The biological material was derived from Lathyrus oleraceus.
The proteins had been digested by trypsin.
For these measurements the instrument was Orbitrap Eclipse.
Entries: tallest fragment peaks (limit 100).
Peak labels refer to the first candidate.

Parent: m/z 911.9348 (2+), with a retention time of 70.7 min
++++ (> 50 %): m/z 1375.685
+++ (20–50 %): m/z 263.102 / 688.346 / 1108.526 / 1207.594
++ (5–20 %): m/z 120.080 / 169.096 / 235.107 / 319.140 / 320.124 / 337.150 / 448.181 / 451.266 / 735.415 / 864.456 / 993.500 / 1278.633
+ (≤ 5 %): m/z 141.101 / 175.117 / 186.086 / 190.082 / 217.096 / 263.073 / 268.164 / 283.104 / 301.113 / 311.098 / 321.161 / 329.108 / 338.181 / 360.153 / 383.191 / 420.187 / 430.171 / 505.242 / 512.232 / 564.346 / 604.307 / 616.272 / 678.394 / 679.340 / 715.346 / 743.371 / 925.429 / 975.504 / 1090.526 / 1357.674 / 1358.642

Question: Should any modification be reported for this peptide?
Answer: Negative.

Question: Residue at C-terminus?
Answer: Residue: arginine (R).

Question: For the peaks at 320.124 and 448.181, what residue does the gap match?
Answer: Spacing 128.057 -> glutamine (Q), residue mass 128.059.

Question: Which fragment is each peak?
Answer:
* 175.117 = y1
* 338.181 = y2
* 451.266 = y3
* 564.346 = y4
* 678.394 = y5
* 735.415 = y6
* 864.456 = y7
* 993.500 = y8
* 1108.526 = y9
* 1207.594 = y10
* 604.307 = y10^2+
* 1278.633 = y11
* 1375.685 = y12
* 688.346 = y12^2+
* 263.102 = b2
* 320.124 = b3
* 448.181 = b4
* 616.272 = b6
* 715.346 = b7
* 1357.674 = y12-18
* 679.340 = y12-18^2+
* 743.371 = y13-18^2+
* 430.171 = b4-18
* 235.107 = a2
* 420.187 = a4
* 141.101 = int(PA-28)
* 169.096 = int(PA)
* 186.086 = int(GQ)
* 268.164 = int(PAV)
* 301.113 = int(DGQ)
* 383.191 = int(PAVD)
* 512.232 = int(PAVDE)
* 120.080 = imm F

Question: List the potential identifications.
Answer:
#1 FDGQPAVDEEGNILYR, confident

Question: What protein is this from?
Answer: Iron-sulfur cluster biosynthesis family protein (KIW84_035019, A0A9D4Y1R8, Pisum sativum), residues 311 to 326.